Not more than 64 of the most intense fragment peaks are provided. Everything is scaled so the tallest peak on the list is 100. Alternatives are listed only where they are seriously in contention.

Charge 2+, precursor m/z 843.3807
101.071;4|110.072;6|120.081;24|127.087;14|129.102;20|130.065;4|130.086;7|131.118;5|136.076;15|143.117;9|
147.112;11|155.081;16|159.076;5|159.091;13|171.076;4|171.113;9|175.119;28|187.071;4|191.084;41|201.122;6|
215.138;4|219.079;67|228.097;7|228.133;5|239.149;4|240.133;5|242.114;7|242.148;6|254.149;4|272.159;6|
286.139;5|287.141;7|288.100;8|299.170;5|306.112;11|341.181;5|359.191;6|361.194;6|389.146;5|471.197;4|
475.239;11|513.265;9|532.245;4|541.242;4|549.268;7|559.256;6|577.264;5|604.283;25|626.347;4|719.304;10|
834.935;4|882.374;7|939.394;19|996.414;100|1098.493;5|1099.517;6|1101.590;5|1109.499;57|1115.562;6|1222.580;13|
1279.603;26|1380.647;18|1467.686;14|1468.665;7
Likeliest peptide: M[+15.9949]ASTGLLGGYDENWR
Estimated confidence: 99%
Other contenders: none in contention
Elemental formula: C72H108N20O25S
Monoisotopic mass: 1684.7515 Da
Mass error: -2.8 ppm
Explained intensity: 74%
Bond coverage: 13 of 14
Protein match: Chlorophyll a-b binding protein, chloroplastic (PCOR1329_LOCUS59133, A0ABN9VLE0)
Observed mass: 1684.747 Da
Stretches of unproven order: M1-A2
Assigned peaks: 996.414: y8 | 219.079: b2 | 1109.499: y9 | 191.084: a2 | 175.119: y1 | 1279.603: y11 | 604.283: y4 | 939.394: y7 | 1380.647: y12 | 155.081: b2-64 | 136.076: Y immonium | 1467.686: y13 | 159.091: W immonium | 1222.580: y10 | 306.112: b3 | 475.239: y3 | 719.304: y5 | 171.113: internal-GL | 143.117: internal-GL-28 | 513.265: b6-64 | 288.100: b3-18 | 882.374: y6 | 549.268: a6 | 242.114: b3-64 | 361.194: y2 | 272.159: internal-TGL | 359.191: internal-STGL | 559.256: b6-18 | 389.146: b4-18 | 577.264: b6 | 228.133: internal-LGG | 159.076: internal-AS | 254.149: internal-TGL-18 | 626.347: b7-64

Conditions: The sample comes from Prorocentrum donghaiense. The sample: material: cells (field phytoplankton); setting: coastal sea, dinoflagellate bloom area; extract: tryptic peptides, high-pH reversed-phase fraction. Peptides were generated by digestion with trypsin. Fragmentation was carried out by HCD, with Q Exactive HF as the instrument.